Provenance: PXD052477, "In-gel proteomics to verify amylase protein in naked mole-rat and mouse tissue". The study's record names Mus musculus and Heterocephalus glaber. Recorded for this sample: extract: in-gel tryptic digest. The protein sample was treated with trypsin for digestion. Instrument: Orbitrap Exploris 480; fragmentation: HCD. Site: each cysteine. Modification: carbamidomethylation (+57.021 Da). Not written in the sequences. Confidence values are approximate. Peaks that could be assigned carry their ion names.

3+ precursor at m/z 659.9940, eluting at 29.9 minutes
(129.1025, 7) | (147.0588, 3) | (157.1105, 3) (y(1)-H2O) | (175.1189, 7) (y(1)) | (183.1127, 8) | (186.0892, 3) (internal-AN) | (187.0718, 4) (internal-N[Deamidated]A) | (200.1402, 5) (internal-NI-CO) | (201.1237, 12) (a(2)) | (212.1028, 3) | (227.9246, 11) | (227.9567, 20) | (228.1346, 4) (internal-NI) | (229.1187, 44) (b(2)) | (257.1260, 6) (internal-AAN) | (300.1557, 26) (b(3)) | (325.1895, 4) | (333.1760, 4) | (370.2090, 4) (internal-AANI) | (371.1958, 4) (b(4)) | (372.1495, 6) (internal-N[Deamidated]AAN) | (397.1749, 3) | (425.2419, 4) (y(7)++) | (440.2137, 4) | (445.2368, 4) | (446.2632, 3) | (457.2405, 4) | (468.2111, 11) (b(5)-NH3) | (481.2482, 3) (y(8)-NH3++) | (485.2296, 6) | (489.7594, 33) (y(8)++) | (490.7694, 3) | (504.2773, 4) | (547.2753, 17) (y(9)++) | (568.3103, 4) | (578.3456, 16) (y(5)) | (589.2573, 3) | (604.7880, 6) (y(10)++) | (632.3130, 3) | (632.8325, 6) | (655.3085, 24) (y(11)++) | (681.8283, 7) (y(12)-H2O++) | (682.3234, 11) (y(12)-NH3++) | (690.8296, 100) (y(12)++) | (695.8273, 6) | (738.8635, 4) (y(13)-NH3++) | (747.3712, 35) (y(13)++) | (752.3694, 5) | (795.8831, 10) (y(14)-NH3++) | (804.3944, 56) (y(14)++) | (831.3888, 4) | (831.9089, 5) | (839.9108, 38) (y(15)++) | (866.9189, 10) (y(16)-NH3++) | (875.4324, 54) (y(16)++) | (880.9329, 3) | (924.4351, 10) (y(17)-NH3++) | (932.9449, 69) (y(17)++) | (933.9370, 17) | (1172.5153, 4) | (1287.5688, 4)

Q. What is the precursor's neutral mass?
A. It comes to 1976.960 Da, via (m/z − 1.00728) × 3.

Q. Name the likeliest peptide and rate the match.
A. IN[Deamidated]AANIATDDERDKFAGR
Probability correct: 0.99

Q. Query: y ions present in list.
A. y1, y5, y7, y8, y9, y10, y11, y12, y13, y14, y15, y16 and y17.

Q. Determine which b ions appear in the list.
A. b2, b3 and b4.